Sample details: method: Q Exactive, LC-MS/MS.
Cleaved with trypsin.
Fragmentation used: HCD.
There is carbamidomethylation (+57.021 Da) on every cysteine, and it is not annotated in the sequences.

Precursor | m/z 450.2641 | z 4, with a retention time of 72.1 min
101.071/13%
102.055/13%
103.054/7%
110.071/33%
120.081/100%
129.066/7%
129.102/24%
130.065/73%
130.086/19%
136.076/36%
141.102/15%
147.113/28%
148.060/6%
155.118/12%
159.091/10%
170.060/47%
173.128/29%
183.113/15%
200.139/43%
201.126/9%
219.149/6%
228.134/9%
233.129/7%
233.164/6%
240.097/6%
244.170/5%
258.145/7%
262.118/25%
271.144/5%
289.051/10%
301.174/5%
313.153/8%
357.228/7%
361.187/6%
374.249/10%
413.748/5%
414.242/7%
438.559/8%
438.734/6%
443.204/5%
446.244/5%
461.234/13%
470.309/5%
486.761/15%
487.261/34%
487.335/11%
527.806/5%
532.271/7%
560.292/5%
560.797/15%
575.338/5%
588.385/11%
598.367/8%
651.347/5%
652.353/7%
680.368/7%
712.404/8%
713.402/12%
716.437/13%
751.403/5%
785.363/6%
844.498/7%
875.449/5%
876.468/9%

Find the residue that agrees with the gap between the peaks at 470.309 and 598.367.
The gap is 128.058, which matches glutamine (Q), residue mass 128.059.

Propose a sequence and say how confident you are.
SLRIQEQVQQTLARK
Confidence: very high, 99%

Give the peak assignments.
a2 at 173.128, y1 at 147.113, y1-H2O at 129.102, y1-NH3 at 130.086, b2-H2O at 183.113, imm. Q at 101.071, y6 at 716.437, imm. E at 102.055, y4 at 487.335, y5 at 588.385, y3 at 374.249, b2 at 201.126, y12-H2O++ at 712.404, b5 at 598.367, b3 at 357.228, y7 at 844.498, y7-NH3++ at 414.242, b4 at 470.309, y9-NH3++ at 527.806, y4++ at 244.170, y7-H2O++ at 413.748